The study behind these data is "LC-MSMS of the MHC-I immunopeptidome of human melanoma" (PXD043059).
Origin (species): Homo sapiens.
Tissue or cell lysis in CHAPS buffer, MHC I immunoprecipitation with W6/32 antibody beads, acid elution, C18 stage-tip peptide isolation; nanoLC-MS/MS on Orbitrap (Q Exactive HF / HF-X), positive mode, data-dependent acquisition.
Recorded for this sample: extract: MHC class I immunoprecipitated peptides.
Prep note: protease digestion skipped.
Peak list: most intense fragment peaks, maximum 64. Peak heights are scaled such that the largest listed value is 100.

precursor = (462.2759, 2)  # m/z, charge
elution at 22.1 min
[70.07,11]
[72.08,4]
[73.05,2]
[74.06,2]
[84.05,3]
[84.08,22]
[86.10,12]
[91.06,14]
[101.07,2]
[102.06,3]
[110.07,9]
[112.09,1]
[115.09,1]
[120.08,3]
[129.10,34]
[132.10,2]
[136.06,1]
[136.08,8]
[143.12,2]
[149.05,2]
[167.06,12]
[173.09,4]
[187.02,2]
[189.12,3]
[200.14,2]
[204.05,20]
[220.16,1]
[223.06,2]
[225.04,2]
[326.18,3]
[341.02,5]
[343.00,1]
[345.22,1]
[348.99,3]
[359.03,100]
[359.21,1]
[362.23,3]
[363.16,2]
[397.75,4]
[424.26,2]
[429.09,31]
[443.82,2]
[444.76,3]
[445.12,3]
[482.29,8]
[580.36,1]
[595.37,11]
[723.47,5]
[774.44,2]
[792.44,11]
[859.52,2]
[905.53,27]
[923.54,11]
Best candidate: EAKIRHGL [almost certain]
Modifications: none | Molecular formula: C40H70N14O11 | Error: +2.6 ppm | Backbone bonds with an ion: 7 of 7 | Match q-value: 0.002 | From protein: Tetratricopeptide repeat protein 28 (TTC28, Q96AY4) | Precursor neutral mass: 922.537 Da | Order not shown by the fragments: none
Ions assigned: [(84.05, "imm. E-18"), (84.08, "imm. K-17"), (86.10, "imm. L/I"), (102.06, "a1"), (110.07, "imm. H"), (112.09, "imm. R-17"), (132.10, "y1"), (173.09, "a2"), (189.12, "y2"), (326.18, "y3"), (359.21, "b6-18(2+)"), (362.23, "y6(2+)"), (397.75, "y7(2+)"), (424.26, "b4-18"), (482.29, "y4"), (580.36, "b5-18"), (595.37, "y5"), (723.47, "y6"), (774.44, "b7-18"), (792.44, "b7"), (923.54, "prec")]